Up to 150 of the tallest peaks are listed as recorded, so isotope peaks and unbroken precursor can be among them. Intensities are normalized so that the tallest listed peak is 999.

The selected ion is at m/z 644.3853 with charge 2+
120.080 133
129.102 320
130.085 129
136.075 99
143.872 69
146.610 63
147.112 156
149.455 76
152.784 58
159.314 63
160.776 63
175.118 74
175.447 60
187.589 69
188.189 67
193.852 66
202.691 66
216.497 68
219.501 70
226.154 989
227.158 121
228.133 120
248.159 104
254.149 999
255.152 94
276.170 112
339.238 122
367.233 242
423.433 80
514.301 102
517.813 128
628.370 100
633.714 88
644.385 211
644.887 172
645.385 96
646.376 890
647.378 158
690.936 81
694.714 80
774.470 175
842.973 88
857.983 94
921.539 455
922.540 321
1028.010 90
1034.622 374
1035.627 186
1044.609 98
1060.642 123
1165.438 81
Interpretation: (+26.02)-NLLFKPSTLTK (strong)
Modified residues: an acetaldehyde adduct on the N-terminus; Calculated monoisotopic mass: 1286.7598 Da; Precursor mass error: -2.9 ppm; Explained intensity: 77%; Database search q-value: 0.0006; From protein: DUF3667 domain-containing protein (Fjoh_4660, A5FAV8); Residues: 62-72; Taxon: Flavobacterium johnsoniae; Measured neutral mass: 1286.756 Da; Order not fixed by the main ion series: N1-L2, P6-L9
Fragment assignments: 147.112: y1 | 248.159: y2 | 646.376: y6 | 774.470: y7 | 921.539: y8 | 1034.622: y9 | 517.813: y9^2+ | 254.149: b2 | 367.233: b3 | 514.301: b4 | 129.102: y1-18 | 130.085: y1-17 | 628.370: y6-18 | 226.154: a2 | 339.238: a3 | 644.385: prec^2+ | 276.170: FK internal | 120.080: imm. F | 227.158: a2 M+1 | 255.152: b2 M+1 | 644.887: prec^2+ M+1 | 645.385: prec^2+ M+2 | 647.378: y6 M+1 | 922.540: y8 M+1 | 1035.627: y9 M+1

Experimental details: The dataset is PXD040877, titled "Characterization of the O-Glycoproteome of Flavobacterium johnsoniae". Sample source (organism): Flavobacterium johnsoniae UW101. Experimental condition: strain: UW101; extract: SDS-PAGE gel bands, trypsin digest. Enzyme: trypsin. Instrument | Orbitrap Fusion Lumos.